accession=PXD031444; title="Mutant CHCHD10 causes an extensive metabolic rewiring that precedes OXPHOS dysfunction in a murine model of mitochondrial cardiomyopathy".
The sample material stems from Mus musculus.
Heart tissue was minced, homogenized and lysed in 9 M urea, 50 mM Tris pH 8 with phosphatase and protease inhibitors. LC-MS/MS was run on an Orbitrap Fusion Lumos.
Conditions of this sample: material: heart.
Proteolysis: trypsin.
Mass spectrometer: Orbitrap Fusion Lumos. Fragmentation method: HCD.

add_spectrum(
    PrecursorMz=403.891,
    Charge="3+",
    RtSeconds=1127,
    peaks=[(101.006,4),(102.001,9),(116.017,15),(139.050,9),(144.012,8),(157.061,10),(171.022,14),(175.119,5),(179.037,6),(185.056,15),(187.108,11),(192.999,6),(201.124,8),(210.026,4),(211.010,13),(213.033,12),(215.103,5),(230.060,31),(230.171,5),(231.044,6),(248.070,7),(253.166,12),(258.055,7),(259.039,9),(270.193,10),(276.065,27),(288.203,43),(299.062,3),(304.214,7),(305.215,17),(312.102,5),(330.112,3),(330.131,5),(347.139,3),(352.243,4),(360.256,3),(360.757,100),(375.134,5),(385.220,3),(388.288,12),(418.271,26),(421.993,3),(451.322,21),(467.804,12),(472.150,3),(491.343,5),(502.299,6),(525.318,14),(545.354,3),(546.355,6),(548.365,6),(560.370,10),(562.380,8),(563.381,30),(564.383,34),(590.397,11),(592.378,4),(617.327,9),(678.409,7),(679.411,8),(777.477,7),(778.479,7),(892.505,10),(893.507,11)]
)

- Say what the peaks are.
  y3²⁺ 360.76; b2 276.07; y4²⁺ 418.27; y1 451.32; intact tag 305.22; y6²⁺ 525.32; y5²⁺ 467.80; y2-NH3 590.40; y2²⁺ 304.21; a2 248.07; b2-H2O 258.06; int(DVD) 330.13; b3 375.13; y3-NH3²⁺ 352.24; a3 347.14; int(DIR) 385.22; b4-H2O 472.15

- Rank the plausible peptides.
  C(+57.02)DVDIRK(+304.21)
Est. probability: 99%

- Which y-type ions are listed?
  y1, y2, y3, y4, y5 and y6.

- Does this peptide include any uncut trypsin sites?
  Yes, 1; the enzyme did not cut after R6.